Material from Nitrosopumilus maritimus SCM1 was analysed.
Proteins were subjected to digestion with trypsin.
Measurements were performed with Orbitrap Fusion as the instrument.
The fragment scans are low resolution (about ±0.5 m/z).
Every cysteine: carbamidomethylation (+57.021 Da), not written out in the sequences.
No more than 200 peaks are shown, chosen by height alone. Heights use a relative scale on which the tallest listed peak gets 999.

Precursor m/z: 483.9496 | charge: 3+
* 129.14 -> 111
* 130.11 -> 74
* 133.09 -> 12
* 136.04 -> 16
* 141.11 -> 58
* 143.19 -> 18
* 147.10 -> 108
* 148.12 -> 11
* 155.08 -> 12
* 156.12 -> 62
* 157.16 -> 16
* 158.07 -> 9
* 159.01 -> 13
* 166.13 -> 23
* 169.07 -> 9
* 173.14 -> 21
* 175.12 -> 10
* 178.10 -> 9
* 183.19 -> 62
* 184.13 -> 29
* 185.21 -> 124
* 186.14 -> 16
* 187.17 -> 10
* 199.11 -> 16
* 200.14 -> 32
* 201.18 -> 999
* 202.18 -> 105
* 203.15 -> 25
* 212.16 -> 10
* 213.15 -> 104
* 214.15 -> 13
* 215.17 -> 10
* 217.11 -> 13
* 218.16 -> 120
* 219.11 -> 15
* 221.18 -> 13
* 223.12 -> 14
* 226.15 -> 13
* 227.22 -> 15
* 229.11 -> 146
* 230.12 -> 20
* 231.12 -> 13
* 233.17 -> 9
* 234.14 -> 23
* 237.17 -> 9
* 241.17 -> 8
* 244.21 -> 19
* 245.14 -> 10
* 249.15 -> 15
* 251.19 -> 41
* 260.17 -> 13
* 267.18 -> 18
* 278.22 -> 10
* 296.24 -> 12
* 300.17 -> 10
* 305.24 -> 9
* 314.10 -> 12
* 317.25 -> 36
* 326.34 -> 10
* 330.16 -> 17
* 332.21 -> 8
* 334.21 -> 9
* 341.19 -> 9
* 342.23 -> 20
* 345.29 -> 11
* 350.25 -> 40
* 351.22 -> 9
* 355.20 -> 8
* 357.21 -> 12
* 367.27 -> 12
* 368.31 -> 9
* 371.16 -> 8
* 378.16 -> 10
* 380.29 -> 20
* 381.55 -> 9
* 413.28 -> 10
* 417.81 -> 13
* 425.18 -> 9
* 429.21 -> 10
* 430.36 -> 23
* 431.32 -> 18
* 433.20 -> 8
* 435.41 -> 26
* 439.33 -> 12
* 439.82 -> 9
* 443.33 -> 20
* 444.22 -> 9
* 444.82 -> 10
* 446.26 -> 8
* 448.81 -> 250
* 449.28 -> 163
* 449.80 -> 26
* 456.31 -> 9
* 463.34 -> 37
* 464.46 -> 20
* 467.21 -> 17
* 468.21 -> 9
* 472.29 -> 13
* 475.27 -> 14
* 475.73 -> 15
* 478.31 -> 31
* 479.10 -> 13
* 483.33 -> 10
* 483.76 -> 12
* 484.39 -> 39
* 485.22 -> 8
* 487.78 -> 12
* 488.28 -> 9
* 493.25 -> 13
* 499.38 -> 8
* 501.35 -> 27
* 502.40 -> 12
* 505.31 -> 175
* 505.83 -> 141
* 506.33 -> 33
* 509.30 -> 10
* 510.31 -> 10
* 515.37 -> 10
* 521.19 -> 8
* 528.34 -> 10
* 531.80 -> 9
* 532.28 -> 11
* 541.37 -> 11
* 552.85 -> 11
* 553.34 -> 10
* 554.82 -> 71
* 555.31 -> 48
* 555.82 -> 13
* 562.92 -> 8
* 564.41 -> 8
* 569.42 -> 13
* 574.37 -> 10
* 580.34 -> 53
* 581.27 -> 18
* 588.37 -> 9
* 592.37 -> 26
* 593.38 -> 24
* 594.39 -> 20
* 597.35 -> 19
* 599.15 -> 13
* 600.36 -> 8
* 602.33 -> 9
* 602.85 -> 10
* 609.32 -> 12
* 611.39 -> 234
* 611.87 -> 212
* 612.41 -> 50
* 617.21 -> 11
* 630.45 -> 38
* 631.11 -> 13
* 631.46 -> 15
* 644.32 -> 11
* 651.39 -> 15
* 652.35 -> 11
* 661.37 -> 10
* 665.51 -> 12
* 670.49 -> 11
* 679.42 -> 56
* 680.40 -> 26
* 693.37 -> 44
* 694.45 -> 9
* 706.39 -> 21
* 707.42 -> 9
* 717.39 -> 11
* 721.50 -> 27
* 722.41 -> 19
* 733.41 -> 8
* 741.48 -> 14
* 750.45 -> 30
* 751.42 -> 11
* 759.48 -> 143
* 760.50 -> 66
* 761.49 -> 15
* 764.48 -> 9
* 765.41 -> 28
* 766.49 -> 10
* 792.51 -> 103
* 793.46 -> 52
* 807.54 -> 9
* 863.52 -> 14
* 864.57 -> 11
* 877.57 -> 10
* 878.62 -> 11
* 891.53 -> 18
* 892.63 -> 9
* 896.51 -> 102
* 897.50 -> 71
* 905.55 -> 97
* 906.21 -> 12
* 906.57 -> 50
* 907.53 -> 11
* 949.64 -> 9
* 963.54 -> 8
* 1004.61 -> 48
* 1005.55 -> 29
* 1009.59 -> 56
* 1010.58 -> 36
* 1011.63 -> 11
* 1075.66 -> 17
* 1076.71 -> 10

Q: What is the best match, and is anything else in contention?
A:
  DILVLHEEALVAK | very strong, 99%

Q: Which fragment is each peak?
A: 129.14 is y1-18, 147.10 is y1, 200.14 is y2-18, 201.18 is a2, 218.16 is y2, 229.11 is b2, 251.19 is y5^2, 317.25 is y3, 342.23 is b3, 380.29 is y7^2, 430.36 is y4, 448.81 is y8^2, 501.35 is y5, 502.40 is y5 13C, 505.31 is y9^2, 554.82 is y10^2, 611.39 is y11^2, 630.45 is y6, 759.48 is y7, 760.50 is y7 13C, 792.51 is a7, 896.51 is y8, 897.50 is y8 13C, 1009.59 is y9, 1010.58 is y9 13C